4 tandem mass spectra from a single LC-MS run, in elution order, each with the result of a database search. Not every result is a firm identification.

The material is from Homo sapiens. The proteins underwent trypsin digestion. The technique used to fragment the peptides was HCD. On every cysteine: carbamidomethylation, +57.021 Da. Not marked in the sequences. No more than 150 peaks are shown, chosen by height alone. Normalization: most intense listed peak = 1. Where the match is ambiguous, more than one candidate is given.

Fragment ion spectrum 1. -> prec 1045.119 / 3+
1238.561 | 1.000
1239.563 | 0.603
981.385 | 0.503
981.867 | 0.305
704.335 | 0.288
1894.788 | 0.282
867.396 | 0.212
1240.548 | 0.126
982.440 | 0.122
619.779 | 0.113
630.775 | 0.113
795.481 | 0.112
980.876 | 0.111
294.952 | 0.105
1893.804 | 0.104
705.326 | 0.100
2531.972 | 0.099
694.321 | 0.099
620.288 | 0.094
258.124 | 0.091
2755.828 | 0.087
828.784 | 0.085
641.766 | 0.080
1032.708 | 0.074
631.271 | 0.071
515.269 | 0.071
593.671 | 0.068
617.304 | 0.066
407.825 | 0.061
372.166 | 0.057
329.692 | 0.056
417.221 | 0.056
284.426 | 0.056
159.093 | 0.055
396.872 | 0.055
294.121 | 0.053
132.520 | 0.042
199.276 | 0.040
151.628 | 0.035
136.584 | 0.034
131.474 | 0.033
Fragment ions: 417.221 = y3 +QNR | 617.304 = y5 +AE | 704.335 = y6 +S | 867.396 = y7 +Y | 1238.561 = y10 +WAN | 619.779 = b10^2 | 372.166 = internal-NWA | 159.093 = Imm-W | 1239.563 = y10 M+1
Interpretation: NNSSCRNYNKQASEQNWANYSAEQNR (0.60)

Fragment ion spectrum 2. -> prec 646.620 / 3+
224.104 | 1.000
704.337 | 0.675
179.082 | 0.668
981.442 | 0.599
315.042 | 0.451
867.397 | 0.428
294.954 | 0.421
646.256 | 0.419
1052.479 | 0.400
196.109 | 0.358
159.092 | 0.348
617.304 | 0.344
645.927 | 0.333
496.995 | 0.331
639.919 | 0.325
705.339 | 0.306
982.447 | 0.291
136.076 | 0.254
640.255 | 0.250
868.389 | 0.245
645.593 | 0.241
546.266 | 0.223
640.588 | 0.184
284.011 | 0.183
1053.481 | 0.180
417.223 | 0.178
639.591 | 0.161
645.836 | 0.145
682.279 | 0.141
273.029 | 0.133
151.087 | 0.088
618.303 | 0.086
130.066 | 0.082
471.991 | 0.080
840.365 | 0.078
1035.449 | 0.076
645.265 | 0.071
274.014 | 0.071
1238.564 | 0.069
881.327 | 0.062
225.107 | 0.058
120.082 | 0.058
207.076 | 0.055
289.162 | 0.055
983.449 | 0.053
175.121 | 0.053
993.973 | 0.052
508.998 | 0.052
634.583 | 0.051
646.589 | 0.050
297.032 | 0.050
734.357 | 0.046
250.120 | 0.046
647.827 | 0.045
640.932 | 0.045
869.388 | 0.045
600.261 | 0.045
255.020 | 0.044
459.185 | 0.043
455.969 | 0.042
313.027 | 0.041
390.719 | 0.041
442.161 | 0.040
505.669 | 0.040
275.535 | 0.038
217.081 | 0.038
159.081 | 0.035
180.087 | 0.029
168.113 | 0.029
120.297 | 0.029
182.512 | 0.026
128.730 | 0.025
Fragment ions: 175.121 = y1 +R | 289.162 = y2 +N | 417.223 = y3 +Q | 546.266 = y4 +E | 617.304 = y5 +A | 704.337 = y6 +S | 867.397 = y7 +Y | 981.442 = y8 +N | 1052.479 = y9 +A | 1238.564 = y10 +W | 1035.449 = y9-17 | 840.365 = y14-17^2 | 224.104 = b2-18 | 682.279 = b6-18 | 217.081 = internal-SE | 459.185 = internal-SEQN | 136.076 = Imm-Y | 159.092 = Imm-W | 225.107 = b2-18 M+1 | 618.303 = y5 M+1 | 705.339 = y6 M+1 | 982.447 = y8 M+1 | 983.449 = y8 M+2 | 1053.481 = y9 M+1
Interpretation: [Acetyl]-QASEQNWANYSAEQNR (0.99)
Modified residues: acetylation on the N-terminus
Elemental formula: C80H116N26O31
Bonds covered: 10 of 15
Source protein: Gap junction alpha-1 protein (GJA1, P17302)
Protein's organism: Homo sapiens

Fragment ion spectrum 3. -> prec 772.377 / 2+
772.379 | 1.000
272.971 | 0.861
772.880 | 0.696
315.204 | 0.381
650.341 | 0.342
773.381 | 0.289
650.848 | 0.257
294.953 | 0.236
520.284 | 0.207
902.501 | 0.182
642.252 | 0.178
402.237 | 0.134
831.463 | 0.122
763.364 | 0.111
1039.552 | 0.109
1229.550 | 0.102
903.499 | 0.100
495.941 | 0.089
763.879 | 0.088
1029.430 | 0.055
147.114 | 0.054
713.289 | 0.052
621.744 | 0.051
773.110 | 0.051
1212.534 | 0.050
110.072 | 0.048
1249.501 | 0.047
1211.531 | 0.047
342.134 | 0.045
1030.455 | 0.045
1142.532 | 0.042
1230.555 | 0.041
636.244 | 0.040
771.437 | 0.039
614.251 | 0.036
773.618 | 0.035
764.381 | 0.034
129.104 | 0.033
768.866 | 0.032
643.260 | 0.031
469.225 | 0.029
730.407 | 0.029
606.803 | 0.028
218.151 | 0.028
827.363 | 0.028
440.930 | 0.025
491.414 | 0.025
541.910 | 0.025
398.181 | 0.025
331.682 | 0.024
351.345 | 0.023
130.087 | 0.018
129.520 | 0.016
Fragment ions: 147.114 = y1 +K | 218.151 = y2 +A | 315.204 = y3 +P | 402.237 = y4 +S | 730.407 = y8 | 831.463 = y9 +T | 902.501 = y10 +A | 1039.552 = y11 +H | 520.284 = y11^2 | 650.341 = y13^2 +PY | 342.134 = b3 +[Acetyl]-SDP | 642.252 = b5 +YH | 713.289 = b6 +A | 1029.430 = b10 | 1142.532 = b11 +L | 1229.550 = b12 +S | 129.104 = y1-18 | 130.087 = y1-17 | 1211.531 = b12-18 | 763.364 = prec-18^2 | 772.379 = prec^2 | 469.225 = internal-PYHA | 110.072 = Imm-H | 643.260 = b5 M+1 | 650.848 = y13^2 M+1 | 772.880 = prec^2 M+1 | 773.381 = prec^2 M+2 | 903.499 = y10 M+1 | 1212.534 = b12-18 M+1 | 1230.555 = b12 M+1
Interpretation: [Acetyl]-SDPYHATSGALSPAK (0.99)
Modified residues: acetylation on the N-terminus
Elemental formula: C67H102N18O24
Bonds covered: 11 of 14
Source protein: Gap junction alpha-1 protein (GJA1, P17302)
Protein's organism: Homo sapiens

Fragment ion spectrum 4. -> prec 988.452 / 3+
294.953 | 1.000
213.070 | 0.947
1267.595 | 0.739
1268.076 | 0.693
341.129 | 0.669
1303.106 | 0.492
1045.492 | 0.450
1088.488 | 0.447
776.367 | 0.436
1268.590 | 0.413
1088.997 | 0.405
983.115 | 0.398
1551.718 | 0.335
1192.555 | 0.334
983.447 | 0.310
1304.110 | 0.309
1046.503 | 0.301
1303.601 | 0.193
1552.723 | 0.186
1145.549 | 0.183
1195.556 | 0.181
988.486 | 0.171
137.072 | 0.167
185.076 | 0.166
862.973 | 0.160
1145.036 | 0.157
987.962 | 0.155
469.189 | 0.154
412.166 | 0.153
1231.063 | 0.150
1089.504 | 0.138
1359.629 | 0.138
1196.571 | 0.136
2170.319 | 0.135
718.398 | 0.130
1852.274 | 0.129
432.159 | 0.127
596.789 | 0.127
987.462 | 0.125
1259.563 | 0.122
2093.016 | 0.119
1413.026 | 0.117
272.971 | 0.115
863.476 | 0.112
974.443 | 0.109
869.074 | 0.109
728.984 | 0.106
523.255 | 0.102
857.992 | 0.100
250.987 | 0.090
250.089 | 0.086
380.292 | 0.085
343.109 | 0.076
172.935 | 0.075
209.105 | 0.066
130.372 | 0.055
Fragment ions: 718.398 = y6 | 1045.492 = y9 +PDD | 523.255 = y9^2 | 1192.555 = y10 +F | 596.789 = y10^2 | 1551.718 = y13 +PFD | 776.367 = y13^2 | 1088.488 = y19^2 | 1145.036 = y20^2 +I | 1195.556 = y21^2 +T | 1267.595 = y23^2 +GS | 1303.106 = y24^2 +A | 869.074 = y24^3 | 213.070 = b2-18 | 341.129 = b3-18 | 412.166 = b4-18 | 469.189 = b5-18 | 209.105 = internal-HA | 1046.503 = y9 M+1 | 1088.997 = y19^2 M+1 | 1089.504 = y19^2 M+2 | 1303.601 = y24^2 M+1 | 1304.110 = y24^2 M+2 | 1552.723 = y13 M+1
Interpretation: [Acetyl]-MGQAGSTISNSHAQPFDFPDDNQNSKK (0.90)
Modified residues: acetylation on the N-terminus
Elemental formula: C124H187N37O46S
Bonds covered: 9 of 26
Source protein: Gap junction alpha-1 protein (GJA1, P17302)
Protein's organism: Homo sapiens